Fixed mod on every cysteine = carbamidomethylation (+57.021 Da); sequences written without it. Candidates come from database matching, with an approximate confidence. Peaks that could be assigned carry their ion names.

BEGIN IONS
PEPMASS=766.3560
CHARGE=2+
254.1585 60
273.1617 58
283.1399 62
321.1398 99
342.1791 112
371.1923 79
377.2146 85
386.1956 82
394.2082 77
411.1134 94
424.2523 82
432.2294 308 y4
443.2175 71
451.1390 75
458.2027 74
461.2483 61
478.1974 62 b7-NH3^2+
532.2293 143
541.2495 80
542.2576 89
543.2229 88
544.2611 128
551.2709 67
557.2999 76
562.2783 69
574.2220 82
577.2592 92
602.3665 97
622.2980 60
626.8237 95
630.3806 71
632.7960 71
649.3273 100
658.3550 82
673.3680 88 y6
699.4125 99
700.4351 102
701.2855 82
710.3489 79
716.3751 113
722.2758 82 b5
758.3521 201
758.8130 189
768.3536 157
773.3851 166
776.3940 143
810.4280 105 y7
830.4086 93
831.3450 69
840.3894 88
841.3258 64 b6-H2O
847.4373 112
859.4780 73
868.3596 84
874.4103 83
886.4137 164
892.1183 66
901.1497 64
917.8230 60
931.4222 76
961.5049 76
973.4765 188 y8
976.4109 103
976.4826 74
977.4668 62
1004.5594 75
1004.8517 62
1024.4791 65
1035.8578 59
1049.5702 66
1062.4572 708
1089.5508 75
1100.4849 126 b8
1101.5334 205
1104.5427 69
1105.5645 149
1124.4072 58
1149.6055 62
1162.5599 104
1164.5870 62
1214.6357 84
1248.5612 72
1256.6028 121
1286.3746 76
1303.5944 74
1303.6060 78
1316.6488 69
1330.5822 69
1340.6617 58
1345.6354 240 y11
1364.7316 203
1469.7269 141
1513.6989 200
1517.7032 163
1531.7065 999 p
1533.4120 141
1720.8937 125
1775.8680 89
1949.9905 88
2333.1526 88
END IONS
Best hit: WEQDYHLQPMGK
Assignment confidence: 90%
Modified residues: none
Precursor mass error: +3.2 ppm
Share of listed intensity explained: 20%
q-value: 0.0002
Protein match: Anoctamin-6 (ANO6, Q4KMQ2)
Residues: 649-660
Protein's organism: Homo sapiens
Order not shown by the fragments: E2-D4, L7-Q8, P9-K12

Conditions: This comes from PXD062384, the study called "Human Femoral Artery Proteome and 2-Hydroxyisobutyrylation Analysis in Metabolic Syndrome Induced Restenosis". The sample analysed here came from Homo sapiens. For digestion, trypsin was used. The instrument in this experiment was timsTOF Pro. Processing: isotope clusters collapsed and converted to charge 1; other peaks left as measured.